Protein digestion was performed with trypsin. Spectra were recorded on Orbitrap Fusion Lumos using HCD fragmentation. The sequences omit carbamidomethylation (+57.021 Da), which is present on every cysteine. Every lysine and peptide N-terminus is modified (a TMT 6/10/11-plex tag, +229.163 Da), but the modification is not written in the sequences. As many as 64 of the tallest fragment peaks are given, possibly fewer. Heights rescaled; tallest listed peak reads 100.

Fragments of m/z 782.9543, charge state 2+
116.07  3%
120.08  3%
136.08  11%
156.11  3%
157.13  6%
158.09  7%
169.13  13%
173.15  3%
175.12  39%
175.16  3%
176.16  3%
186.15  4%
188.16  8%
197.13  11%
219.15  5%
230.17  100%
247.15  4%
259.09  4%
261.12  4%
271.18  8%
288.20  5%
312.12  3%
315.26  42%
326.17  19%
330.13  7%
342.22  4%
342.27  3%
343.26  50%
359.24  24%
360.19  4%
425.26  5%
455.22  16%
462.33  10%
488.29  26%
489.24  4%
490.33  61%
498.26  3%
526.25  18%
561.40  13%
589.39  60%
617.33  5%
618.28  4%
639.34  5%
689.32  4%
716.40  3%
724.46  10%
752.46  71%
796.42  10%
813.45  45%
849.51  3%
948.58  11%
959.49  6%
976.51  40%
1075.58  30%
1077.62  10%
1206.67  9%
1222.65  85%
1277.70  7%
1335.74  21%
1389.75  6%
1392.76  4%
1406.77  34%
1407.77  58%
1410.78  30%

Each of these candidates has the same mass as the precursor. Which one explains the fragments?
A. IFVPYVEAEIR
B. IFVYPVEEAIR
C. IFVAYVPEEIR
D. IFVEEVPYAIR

Option B, IFVYPVEEAIR. b and y ions matched to peaks: 15 for A, 19 for B, 9 for C and 11 for D.

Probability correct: 0.99
Annotation:
y1 +R: 175.12
y2 +I: 288.20
y3 +A: 359.24
y4 +E: 488.29
y5 +E: 617.33
y6 +V: 716.40
y7 +P: 813.45
y8 +Y: 976.51
y9 +V: 1075.58
y10 +F: 1222.65
b1 +I: 343.26
b2 +F: 490.33
b3 +V: 589.39
b4 +Y: 752.46
b5 +P: 849.51
b6 +V: 948.58
b7 +E: 1077.62
b8 +E: 1206.67
b9 +A: 1277.70
y1-NH3: 158.09
y2-NH3: 271.18
y3-NH3: 342.22
y7-NH3: 796.42
y8-NH3: 959.49
a1: 315.26
a2: 462.33
a3: 561.40
a4: 724.46
internal PV-CO: 169.13
internal PV: 197.13
internal FV-CO: 219.15
internal FV: 247.15
internal EE: 259.09
internal YP: 261.12
internal EEA-H2O: 312.12
internal PVE: 326.17
internal EEA: 330.13
internal VYP: 360.19
internal PVEE: 455.22
internal YPVE: 489.24
internal PVEEA: 526.25
internal PVEEAI: 639.34
Imm-F: 120.08
Imm-Y: 136.08
tag ion: 230.17